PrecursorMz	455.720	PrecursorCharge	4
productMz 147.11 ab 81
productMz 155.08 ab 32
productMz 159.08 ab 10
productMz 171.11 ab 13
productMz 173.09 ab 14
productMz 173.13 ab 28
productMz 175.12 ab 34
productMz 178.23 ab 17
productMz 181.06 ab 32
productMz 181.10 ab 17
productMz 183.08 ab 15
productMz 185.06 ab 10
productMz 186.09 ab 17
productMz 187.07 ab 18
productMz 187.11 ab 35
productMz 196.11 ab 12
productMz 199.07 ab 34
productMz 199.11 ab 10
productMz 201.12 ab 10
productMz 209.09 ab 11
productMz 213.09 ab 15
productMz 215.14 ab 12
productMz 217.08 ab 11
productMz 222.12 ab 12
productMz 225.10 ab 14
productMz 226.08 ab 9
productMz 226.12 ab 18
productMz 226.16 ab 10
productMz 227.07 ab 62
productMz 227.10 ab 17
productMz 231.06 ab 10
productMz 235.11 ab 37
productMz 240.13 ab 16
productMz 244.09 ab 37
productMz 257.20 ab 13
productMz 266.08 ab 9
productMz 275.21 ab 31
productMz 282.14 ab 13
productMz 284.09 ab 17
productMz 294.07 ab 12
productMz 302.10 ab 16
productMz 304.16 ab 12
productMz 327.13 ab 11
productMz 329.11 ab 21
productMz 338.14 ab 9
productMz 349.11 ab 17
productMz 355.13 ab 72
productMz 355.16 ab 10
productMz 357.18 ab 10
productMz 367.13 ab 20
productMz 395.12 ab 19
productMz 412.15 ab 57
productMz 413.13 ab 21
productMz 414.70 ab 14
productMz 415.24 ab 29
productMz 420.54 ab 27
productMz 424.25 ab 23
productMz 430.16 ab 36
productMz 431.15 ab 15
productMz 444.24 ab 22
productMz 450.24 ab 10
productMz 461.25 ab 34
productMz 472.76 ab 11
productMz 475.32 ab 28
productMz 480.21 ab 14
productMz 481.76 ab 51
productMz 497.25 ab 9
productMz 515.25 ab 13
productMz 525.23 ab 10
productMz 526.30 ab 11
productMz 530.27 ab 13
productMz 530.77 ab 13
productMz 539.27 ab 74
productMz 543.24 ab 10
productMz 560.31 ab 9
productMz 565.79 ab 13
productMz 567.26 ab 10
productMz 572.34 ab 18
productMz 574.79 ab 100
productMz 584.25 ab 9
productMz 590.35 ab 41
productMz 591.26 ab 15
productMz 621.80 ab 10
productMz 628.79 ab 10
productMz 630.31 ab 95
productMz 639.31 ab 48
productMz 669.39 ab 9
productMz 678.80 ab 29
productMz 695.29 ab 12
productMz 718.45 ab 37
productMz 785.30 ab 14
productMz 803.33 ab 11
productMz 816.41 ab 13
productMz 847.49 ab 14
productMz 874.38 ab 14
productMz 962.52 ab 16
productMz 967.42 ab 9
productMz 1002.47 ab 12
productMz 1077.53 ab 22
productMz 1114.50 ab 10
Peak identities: y1 (147.11) | AD-CO internal (159.08) | GL internal (171.11) | SL-CO internal (173.13) | QG internal (186.09) | AD internal (187.07) | SL internal (201.12) | a2 (217.08) | b2-H2O (227.07) | DD internal (231.06) | DQ internal (244.09) | y2-H2O (257.20) | y2 (275.21) | ADD internal (302.10) | b3-H2O (355.13) | b4-H2O (412.15) | b4-NH3 (413.13) | y7-H2O^2+ (415.24) | y7^2+ (424.25) | b4 (430.16) | KDSL internal (444.24) | y8-H2O^2+ (472.76) | y4 (475.32) | y8^2+ (481.76) | a5 (515.25) | b5-H2O (525.23) | y9-H2O^2+ (530.27) | y9-H2O^2+ M+1 (530.77) | y9^2+ (539.27) | b5 (543.24) | y10-H2O^2+ (565.79) | y5-H2O (572.34) | y10^2+ (574.79) | y5 (590.35) | y11-H2O^2+ (630.31) | y11^2+ (639.31) | y6 (718.45) | y7 (847.49) | y8 (962.52) | y9 (1077.53)
First choice: EDQGLEADDEKDSLKK (prob. 99%)
Elemental formula: C74H122N20O33 | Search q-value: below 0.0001 | Organism: Mus musculus | Stretches of unproven order: E1-G4, S13-L14

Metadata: The biological source of the sample is Mus musculus. Digestion protease: trypsin. Instrument: Orbitrap Fusion Lumos; fragmentation: HCD.